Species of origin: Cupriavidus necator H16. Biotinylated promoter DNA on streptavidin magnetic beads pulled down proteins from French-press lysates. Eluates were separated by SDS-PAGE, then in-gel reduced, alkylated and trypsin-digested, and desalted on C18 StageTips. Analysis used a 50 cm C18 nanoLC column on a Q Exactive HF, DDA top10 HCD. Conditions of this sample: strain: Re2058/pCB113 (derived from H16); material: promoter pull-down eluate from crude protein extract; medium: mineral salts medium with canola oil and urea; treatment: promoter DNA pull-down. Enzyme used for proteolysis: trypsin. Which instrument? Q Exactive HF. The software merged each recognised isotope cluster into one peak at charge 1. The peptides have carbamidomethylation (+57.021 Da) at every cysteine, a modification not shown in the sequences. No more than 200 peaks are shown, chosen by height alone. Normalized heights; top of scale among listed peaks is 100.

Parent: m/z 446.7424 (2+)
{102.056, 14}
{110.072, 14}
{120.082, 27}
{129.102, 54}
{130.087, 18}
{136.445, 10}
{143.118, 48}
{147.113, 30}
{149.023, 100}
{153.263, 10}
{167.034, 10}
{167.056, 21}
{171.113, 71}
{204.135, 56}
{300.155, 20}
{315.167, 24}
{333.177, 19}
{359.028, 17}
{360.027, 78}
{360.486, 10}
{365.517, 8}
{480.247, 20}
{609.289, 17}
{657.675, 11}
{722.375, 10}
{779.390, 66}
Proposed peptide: IGLEFEGK (prob. 0.99)
Modifications: none
Elemental formula: C41H65N9O13
Monoisotopic mass: 891.4702 Da
Precursor error: +0.1 ppm
Explained intensity: 63%
Protein match: Ribosome maturation factor RimP (rimP, Q0K9B7)
Taxon: Cupriavidus necator
Residues the ladder does not order: none
Identified fragments: 147.11 is y1, 204.14 is y2, 333.18 is y3, 480.25 is y4, 609.29 is y5, 722.38 is y6, 779.39 is y7, 171.11 is b2, 129.10 is y1-H2O, 130.09 is y1-NH3, 315.17 is y3-H2O, 143.12 is a2, 300.16 is GLE internal, 102.06 is imm E, 120.08 is imm F